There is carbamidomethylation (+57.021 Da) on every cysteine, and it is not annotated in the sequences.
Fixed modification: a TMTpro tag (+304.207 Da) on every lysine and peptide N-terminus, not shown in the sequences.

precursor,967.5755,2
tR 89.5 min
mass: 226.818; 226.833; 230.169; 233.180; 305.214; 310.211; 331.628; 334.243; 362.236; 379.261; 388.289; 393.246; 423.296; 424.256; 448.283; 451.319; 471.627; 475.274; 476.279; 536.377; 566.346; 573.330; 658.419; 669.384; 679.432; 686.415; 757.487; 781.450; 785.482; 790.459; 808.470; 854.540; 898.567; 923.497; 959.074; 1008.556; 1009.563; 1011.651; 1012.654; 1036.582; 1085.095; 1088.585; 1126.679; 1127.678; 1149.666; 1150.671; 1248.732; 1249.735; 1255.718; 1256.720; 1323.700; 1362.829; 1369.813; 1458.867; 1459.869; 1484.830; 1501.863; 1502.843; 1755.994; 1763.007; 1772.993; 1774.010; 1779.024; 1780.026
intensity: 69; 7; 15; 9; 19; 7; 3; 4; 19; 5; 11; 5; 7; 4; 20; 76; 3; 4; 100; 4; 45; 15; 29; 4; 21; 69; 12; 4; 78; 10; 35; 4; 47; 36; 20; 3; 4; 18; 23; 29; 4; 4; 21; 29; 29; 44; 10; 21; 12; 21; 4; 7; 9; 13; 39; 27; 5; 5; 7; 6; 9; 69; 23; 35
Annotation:
305.214,tag ion
310.211,int PLV
334.243,a1
362.236,b1
423.296,int PLVL
424.256,int NPLV
448.283,a2
451.319,y1
476.279,b2
536.377,int PLVLL
566.346,y2
573.330,b3
658.419,a4
669.384,b4-NH3
679.432,y3
686.415,b4
757.487,a5
785.482,b5
790.459,y4-H2O
808.470,y4
898.567,b6
923.497,y5
1011.651,b7
1036.582,y6
1126.679,b8
1127.678,b8 isotope
1149.666,y7
1248.732,y8
1255.718,b9
1458.867,y10
Rank 1: GNPLVLLDEIDK
Confidence: 99%
PTMs: only the fixed ones
Chemical formula: C75[13C]14H150N16[15N]4O26
Theoretical neutral mass: 1933.1381 Da
Precursor error: -0.9 ppm
Cleavages seen: 11 of 11
Organism: Bdellovibrio bacteriovorus

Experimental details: Sample: Bdellovibrio bacteriovorus HD100. The sample: strain: HD100 and K-12 MG1655; material: cell pellet; genotype: wild type; medium: Ca/HEPES buffer. Proteins were subjected to digestion with trypsin. Measurements were performed with Orbitrap Fusion Lumos as the instrument.